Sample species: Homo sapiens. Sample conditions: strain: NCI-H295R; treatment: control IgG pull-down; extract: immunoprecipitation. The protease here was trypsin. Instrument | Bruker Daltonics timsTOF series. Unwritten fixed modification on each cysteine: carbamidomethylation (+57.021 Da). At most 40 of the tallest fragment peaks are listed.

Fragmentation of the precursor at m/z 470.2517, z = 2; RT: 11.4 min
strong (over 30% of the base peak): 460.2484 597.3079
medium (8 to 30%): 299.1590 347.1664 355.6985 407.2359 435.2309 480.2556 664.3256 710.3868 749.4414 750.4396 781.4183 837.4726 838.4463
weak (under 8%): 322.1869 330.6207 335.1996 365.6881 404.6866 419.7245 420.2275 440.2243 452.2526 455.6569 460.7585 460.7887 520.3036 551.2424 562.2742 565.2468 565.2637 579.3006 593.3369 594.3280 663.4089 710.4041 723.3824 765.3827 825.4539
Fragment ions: 347.1664 -> y3 +GDR; 460.2484 -> y4 +I; 597.3079 -> y5 +H; 299.1590 -> y5(2+); 710.3868 -> y6 +I; 355.6985 -> y6(2+); 781.4183 -> y7 +A; 838.4463 -> y8 +G; 419.7245 -> y8(2+); 480.2556 -> b5; 593.3369 -> b6 +I; 765.3827 -> b8 +GD; 579.3006 -> y5-H2O; 322.1869 -> internal AIH; 420.2275 -> y8(2+)+i
Assignment: TGAIHIGDR (0.99)
Monoisotopic mass: 938.4934 Da | Bond coverage: 7 of 8 | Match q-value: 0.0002 | Protein match: Glutamate receptor-interacting protein 1 (GRIP1, Q9Y3R0) | Location: 711-719 | Species: Homo sapiens | Order taken from the database: G7-D8